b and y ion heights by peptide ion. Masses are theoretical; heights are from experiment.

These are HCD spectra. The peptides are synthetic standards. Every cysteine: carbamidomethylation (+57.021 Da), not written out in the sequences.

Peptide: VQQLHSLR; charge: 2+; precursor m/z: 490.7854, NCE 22
175.119 <9%> [y1],
228.134 <66%> [b2],
288.203 <5%> [y2],
356.193 <28%> [b3],
375.235 <27%> [y3],
377.222 <22%> [y6(2+)],
441.251 <39%> [y7(2+)],
469.277 <16%> [b4],
512.294 <46%> [y4],
606.336 <18%> [b5],
625.378 <35%> [y5],
693.368 <4%> [b6],
753.437 <100%> [y6],
806.452 <5%> [b7],
881.495 <2%> [y7]

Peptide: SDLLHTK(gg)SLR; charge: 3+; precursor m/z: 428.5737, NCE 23
175.119 <1%> [y1],
203.066 <21%> [b2],
316.150 <5%> [b3],
359.714 <3%> [y5(2+)],
375.235 <5%> [y3],
428.243 <34%> [y6(2+)],
455.243 <1%> [b7(2+)],
484.785 <43%> [y7(2+)],
541.327 <100%> [y8(2+)],
598.841 <42%> [y9(2+)],
617.373 <2%> [y4],
718.421 <7%> [y5],
855.480 <2%> [y6]

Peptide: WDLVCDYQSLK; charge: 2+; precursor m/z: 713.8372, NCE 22
147.113 <8%> [y1],
260.197 <2%> [y2],
302.114 <47%> [b2],
347.229 <12%> [y3],
415.198 <50%> [b3],
457.208 <1%> [y7(2+)],
475.287 <6%> [y4],
506.742 <1%> [y8(2+)],
514.266 <25%> [b4],
563.284 <14%> [y9(2+)],
638.351 <9%> [y5],
674.297 <3%> [b5],
753.378 <12%> [y6],
789.324 <3%> [b6],
913.408 <100%> [y7],
1012.477 <41%> [y8],
1080.446 <3%> [b8],
1125.561 <31%> [y9],
1240.588 <12%> [y10],
1280.562 <2%> [b10]

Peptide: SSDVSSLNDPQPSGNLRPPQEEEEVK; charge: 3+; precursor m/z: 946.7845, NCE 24
175.071 <2%> [b2],
246.181 <2%> [y2],
290.098 <25%> [b3],
389.167 <14%> [b4],
476.199 <9%> [b5],
504.266 <1%> [y4],
542.761 <2%> [y9(2+)],
563.231 <4%> [b6],
620.812 <3%> [y10(2+)],
676.315 <6%> [b7],
762.886 <4%> [y13(2+)],
790.358 <3%> [b8],
806.402 <2%> [y14(2+)],
854.929 <45%> [y15(2+)],
905.385 <9%> [b9],
918.958 <2%> [y16(2+)],
967.484 <100%> [y17(2+)],
1024.998 <21%> [y18(2+)],
1082.019 <41%> [y19(2+)],
1084.516 <7%> [y9],
1130.496 <4%> [b11],
1138.561 <17%> [y20(2+)],
1182.077 <23%> [y21(2+)],
1225.593 <38%> [y22(2+)],
1275.128 <3%> [y23(2+)],
1708.850 <2%> [y15]

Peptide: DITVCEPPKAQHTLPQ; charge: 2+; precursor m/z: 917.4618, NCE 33
147.076 <21%> [y1],
229.118 <17%> [b2],
244.129 <100%> [y2],
330.166 <27%> [b3],
357.213 <6%> [y3],
429.234 <4%> [b4],
558.812 <2%> [y10(2+)],
589.265 <2%> [b5],
595.320 <3%> [y5],
688.835 <2%> [b12(2+)],
718.308 <1%> [b6],
739.359 <3%> [b13(2+)],
922.510 <1%> [y8],
1019.563 <2%> [y9],
1116.616 <15%> [y10],
1239.604 <3%> [b11],
1405.689 <1%> [y12]

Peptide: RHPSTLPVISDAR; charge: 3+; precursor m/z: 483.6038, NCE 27
175.119 <2%> [y1],
239.630 <3%> [b4(2+)],
246.156 <34%> [y2],
281.153 <29%> [y5(2+)],
290.154 <15%> [b5(2+)],
294.167 <8%> [b2],
346.696 <21%> [b6(2+)],
361.183 <5%> [y3],
379.214 <84%> [y7(2+)],
395.222 <22%> [b7(2+)],
435.756 <3%> [y8(2+)],
444.756 <9%> [b8(2+)],
448.215 <29%> [y4],
478.252 <2%> [b4],
501.298 <1%> [b9(2+)],
561.299 <91%> [y5],
578.322 <2%> [y11(2+)],
579.300 <40%> [b5],
660.367 <25%> [y6],
692.384 <88%> [b6],
757.420 <100%> [y7],
870.504 <1%> [y8],
888.505 <10%> [b8]

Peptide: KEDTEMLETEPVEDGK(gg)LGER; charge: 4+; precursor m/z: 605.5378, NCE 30
175.119 <4%> [y1],
304.162 <2%> [y2],
358.706 <2%> [y5(2+)],
361.183 <16%> [y3],
367.655 <1%> [b6(2+)],
373.172 <2%> [b3],
387.217 <2%> [y6(2+)],
405.211 <4%> [y10(3+)],
424.197 <1%> [b7(2+)],
444.730 <1%> [y7(2+)],
474.267 <15%> [y4],
488.718 <1%> [b8(2+)],
509.252 <3%> [y8(2+)],
539.242 <1%> [b9(2+)],
558.786 <3%> [y9(2+)],
603.262 <21%> [b5],
606.296 <7%> [y15(3+)],
607.312 <100%> [y10(2+)],
671.833 <3%> [y11(2+)],
716.405 <1%> [y5],
722.357 <6%> [y12(2+)],
734.303 <39%> [b6],
773.426 <11%> [y6],
786.879 <4%> [y13(2+)],
843.421 <2%> [y14(2+)],
847.387 <16%> [b7],
888.453 <11%> [y7],
976.429 <7%> [b8],
1017.496 <19%> [y8],
1077.477 <2%> [b9],
1116.564 <5%> [y9],
1213.617 <8%> [y10]

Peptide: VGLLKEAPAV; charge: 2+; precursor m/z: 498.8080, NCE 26
118.086 <66%> [y1],
157.097 <19%> [b2],
189.123 <6%> [y2],
270.181 <36%> [b3],
286.176 <65%> [y3],
356.224 <7%> [b7(2+)],
357.213 <6%> [y4],
383.265 <13%> [b4],
404.750 <45%> [b8(2+)],
420.763 <15%> [y8(2+)],
440.269 <20%> [b9(2+)],
486.256 <2%> [y5],
511.360 <4%> [b5],
614.351 <40%> [y6],
640.403 <9%> [b6],
711.440 <100%> [b7],
727.435 <50%> [y7],
808.493 <4%> [b8],
840.519 <17%> [y8],
879.530 <89%> [b9],
897.540 <48%> [y9]

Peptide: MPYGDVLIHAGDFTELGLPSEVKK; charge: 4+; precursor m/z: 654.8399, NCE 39
147.113 <10%> [y1],
229.101 <7%> [b2],
275.208 <24%> [y2],
344.205 <31%> [y6(2+)],
374.276 <14%> [y3],
392.164 <17%> [b3],
449.185 <3%> [b4],
503.319 <6%> [y4],
513.758 <4%> [b9(2+)],
549.276 <3%> [b10(2+)],
564.212 <6%> [b5],
577.787 <2%> [b11(2+)],
590.351 <20%> [y5],
635.300 <21%> [b12(2+)],
663.281 <5%> [b6],
687.404 <100%> [y6],
708.834 <6%> [b13(2+)],
759.358 <8%> [b14(2+)],
776.365 <4%> [b7],
800.488 <6%> [y7],
823.880 <10%> [b15(2+)],
857.509 <26%> [y8],
889.449 <3%> [b8],
970.593 <5%> [y9],
1026.508 <4%> [b9],
1097.545 <2%> [b10],
1154.566 <2%> [b11],
1269.593 <2%> [b12],
1416.662 <1%> [b13],
1517.709 <1%> [b14]

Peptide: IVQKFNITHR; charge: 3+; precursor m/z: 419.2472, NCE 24
175.119 <8%> [y1],
207.116 <2%> [y3(2+)],
213.160 <18%> [b2],
312.178 <8%> [y2],
394.214 <2%> [y6(2+)],
413.226 <26%> [y3],
458.262 <19%> [y7(2+)],
522.291 <66%> [y8(2+)],
526.310 <6%> [y4],
571.825 <100%> [y9(2+)],
640.353 <12%> [y5],
730.425 <6%> [b6],
787.421 <22%> [y6],
915.516 <9%> [y7]

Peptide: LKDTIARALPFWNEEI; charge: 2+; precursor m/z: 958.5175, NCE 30
132.102 <3%> [y1],
242.186 <7%> [b2],
261.145 <4%> [y2],
357.213 <5%> [b3],
504.230 <5%> [y4],
540.332 <3%> [b10(2+)],
571.345 <4%> [b5],
613.866 <5%> [b11(2+)],
690.309 <7%> [y5],
706.906 <8%> [b12(2+)],
763.928 <11%> [b13(2+)],
798.483 <6%> [b7],
828.449 <22%> [b14(2+)],
869.520 <15%> [b8],
892.970 <14%> [b15(2+)],
934.430 <31%> [y7],
982.604 <100%> [b9],
1047.515 <3%> [y8],
1079.657 <4%> [b10],
1226.726 <23%> [b11],
1345.690 <5%> [y11],
1412.805 <15%> [b12],
1559.822 <4%> [y13],
1674.849 <3%> [y14]